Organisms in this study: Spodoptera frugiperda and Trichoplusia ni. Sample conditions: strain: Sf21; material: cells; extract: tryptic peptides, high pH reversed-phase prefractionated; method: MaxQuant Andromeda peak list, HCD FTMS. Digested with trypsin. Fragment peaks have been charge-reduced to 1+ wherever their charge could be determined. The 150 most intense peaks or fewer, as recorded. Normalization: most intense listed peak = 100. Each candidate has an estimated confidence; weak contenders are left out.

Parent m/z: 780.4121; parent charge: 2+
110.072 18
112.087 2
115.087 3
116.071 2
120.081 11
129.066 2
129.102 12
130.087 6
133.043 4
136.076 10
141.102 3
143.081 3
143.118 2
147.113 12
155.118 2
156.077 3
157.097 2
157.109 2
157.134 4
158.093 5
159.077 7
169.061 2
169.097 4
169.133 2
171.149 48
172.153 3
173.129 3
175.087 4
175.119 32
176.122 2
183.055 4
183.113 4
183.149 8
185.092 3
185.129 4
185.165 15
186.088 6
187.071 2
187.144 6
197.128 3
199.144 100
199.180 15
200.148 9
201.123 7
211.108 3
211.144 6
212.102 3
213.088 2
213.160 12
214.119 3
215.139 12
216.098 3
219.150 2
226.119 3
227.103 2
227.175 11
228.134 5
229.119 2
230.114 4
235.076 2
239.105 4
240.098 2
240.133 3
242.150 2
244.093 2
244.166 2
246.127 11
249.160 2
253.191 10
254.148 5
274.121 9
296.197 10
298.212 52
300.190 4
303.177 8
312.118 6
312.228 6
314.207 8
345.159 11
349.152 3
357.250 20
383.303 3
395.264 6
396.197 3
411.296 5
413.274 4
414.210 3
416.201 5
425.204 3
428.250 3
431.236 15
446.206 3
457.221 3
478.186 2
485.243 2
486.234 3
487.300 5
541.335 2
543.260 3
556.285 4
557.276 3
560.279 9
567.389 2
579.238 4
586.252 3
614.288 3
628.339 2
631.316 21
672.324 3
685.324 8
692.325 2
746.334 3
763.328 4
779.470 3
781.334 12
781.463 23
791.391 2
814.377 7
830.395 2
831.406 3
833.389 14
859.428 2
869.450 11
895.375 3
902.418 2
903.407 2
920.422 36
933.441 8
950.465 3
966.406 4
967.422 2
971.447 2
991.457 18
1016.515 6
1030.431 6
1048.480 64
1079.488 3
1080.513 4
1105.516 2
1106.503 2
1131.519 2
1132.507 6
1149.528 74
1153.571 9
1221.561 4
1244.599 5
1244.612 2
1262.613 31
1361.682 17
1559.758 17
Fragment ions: 175.119: y1 | 303.177: y2 | 431.236: y3 | 560.279: y4 | 631.316: y5 | 833.389: y6 | 920.422: y7 | 991.457: y8 | 1048.480: y9 | 1149.528: y10 | 1262.613: y11 | 1361.682: y12 | 199.144: b2 | 298.212: b3 | 411.296: b4 | 157.109: y1-H2O | 158.093: y1-NH3 | 414.210: y3-NH3 | 614.288: y5-NH3 | 902.418: y7-H2O | 1131.519: y10-H2O | 1132.507: y10-NH3 | 1244.599: y11-H2O | 171.149: a2 | 383.303: a4 | 129.066: internal GA | 159.077: internal TG | 185.165: internal VL-CO | 187.144: internal LT-CO | 197.128: internal LT-H2O | 212.102: internal TGA-H2O | 213.160: internal VL | 215.139: internal LT | 216.098: internal GAS | 230.114: internal TGA | 296.197: internal VLT-H2O | 312.228: internal VVL | 314.207: internal VLT | 413.274: internal VVLT | 112.087: imm R-NH3 | 172.153: a2 isotope | 176.122: y1 isotope | 200.148: b2 isotope
Likeliest peptide: VVVLTGASW(+15.99)AEQQR, good
Formula: C68H110N20O22 | Calculated monoisotopic mass: 1558.8104 Da | Mass error: -0.5 ppm | Cleavages seen: 12 of 13 | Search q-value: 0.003 | Protein: E1 ubiquitin-activating enzyme (LOC118269427, A0A2H1X2R9) | Position in protein: 154-167 | Taxon: Spodoptera frugiperda | Precursor neutral mass: 1558.810 Da | Residues whose order the peaks leave open: none